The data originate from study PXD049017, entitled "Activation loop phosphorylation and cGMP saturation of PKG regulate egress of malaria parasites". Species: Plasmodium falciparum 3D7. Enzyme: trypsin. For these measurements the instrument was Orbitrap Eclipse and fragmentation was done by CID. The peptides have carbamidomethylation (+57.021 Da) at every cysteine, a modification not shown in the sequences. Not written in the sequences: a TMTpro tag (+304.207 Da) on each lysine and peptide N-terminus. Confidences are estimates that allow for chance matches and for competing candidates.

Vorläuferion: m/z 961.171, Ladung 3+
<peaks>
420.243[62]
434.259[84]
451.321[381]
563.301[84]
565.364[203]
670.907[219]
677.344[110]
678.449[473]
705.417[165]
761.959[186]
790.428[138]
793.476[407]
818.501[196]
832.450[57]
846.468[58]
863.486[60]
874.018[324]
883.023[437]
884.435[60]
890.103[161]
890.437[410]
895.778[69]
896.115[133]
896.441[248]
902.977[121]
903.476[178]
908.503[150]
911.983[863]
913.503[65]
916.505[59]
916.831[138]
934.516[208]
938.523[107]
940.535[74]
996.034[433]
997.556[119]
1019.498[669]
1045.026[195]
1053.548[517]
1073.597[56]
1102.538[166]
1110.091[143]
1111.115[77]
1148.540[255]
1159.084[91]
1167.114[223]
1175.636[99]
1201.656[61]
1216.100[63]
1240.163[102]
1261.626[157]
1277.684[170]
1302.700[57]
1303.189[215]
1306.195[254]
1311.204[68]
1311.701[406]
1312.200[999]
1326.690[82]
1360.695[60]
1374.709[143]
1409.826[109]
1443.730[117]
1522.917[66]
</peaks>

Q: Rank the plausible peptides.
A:
1. EENLNDELLS(+79.97)KDDINK (very strong, 99%)

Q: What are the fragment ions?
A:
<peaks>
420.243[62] [unknown]
434.259[84] [b1]
451.321[381] [y1]
563.301[84] [b2]
565.364[203] [y2]
670.907[219] [y6++]
677.344[110] [b3]
678.449[473] [y3]
705.417[165] [y7-H3PO4++]
761.959[186] [y8-H3PO4++]
790.428[138] [b4]
793.476[407] [y4]
818.501[196] [y9-H3PO4++]
832.450[57] [unknown]
846.468[58] [unknown]
863.486[60] [unknown]
874.018[324] [unknown]
883.023[437] [y10-H3PO4++]
884.435[60] [unknown]
890.103[161] [unknown]
890.437[410] [unknown]
895.778[69] [unknown]
896.115[133] [unknown]
896.441[248] [unknown]
902.977[121] [unknown]
903.476[178] [unknown]
908.503[150] [y5]
911.983[863] [unknown]
913.503[65] [unknown]
916.505[59] [unknown]
916.831[138] [unknown]
934.516[208] [unknown]
938.523[107] [b11-H3PO4++]
940.535[74] [y11-H3PO4++]
996.034[433] [b12-H3PO4++]
997.556[119] [y12-H3PO4++]
1019.498[669] [b6]
1045.026[195] [b12++]
1053.548[517] [b13-H3PO4++]
1073.597[56] [unknown]
1102.538[166] [b13++]
1110.091[143] [b14-H3PO4++]
1111.115[77] [y14-H3PO4++]
1148.540[255] [b7]
1159.084[91] [b14++]
1167.114[223] [b15-H3PO4++]
1175.636[99] [y15-H3PO4++]
1201.656[61] [unknown]
1216.100[63] [b15++]
1240.163[102] [unknown]
1261.626[157] [b8]
1277.684[170] [unknown]
1302.700[57] [unknown]
1303.189[215] [unknown]
1306.195[254] [unknown]
1311.204[68] [unknown]
1311.701[406] [unknown]
1312.200[999] [unknown]
1326.690[82] [unknown]
1360.695[60] [unknown]
1374.709[143] [b9]
1409.826[109] [y7-H3PO4]
1443.730[117] [b10-H3PO4]
1522.917[66] [y8-H3PO4]
</peaks>

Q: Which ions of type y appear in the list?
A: y1, y2, y3, y4, y5 and y6.

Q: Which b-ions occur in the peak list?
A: b1, b2, b3, b4, b6, b7, b8, b9, b12, b13, b14 and b15.

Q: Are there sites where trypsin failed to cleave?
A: It contains 1, located after K11.